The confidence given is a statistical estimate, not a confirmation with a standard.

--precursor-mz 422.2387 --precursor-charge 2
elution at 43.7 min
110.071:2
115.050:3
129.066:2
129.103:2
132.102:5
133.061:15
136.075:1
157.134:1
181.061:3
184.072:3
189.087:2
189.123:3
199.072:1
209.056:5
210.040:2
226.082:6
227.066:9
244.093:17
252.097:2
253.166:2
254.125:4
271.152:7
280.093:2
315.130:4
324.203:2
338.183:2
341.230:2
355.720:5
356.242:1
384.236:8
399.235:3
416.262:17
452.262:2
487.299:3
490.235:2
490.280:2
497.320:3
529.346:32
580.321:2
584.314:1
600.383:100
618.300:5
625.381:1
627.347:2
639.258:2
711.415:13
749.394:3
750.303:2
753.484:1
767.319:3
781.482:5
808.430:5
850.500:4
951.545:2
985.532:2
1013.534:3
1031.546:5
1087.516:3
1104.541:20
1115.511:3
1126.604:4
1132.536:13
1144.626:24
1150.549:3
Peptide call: DQAIRAGL [99%]
Monoisotopic mass: 842.4610 Da
Precursor mass error: +2.2 ppm
Share of listed intensity explained: 52%
Bond coverage: 6 of 7
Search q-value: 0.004
Protein match: Sister chromatid cohesion protein PDS5 homolog B (PDS5B, Q9NTI5)
Position in protein: 643-650
Species: Homo sapiens
Peak annotations:
600.383 → y6
529.346 → y5
244.093 → b2
416.262 → y4
711.415 → y7-NH3
227.066 → b2-NH3
226.082 → b2-H2O
132.102 → y1
315.130 → b3
399.235 → y4-NH3
189.123 → y2
129.066 → internal AG
341.230 → internal AIR
584.314 → b5

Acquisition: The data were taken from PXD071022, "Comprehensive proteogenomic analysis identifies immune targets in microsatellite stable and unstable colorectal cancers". The sample under study is from Homo sapiens. Experimental condition: material: primary tumor tissue (colon); clinical group: colorectal adenocarcinoma; extract: HLA class I peptides (W6/32 immunoprecipitation). No protease was added before measurement. The instrument in this experiment was Orbitrap Ascend.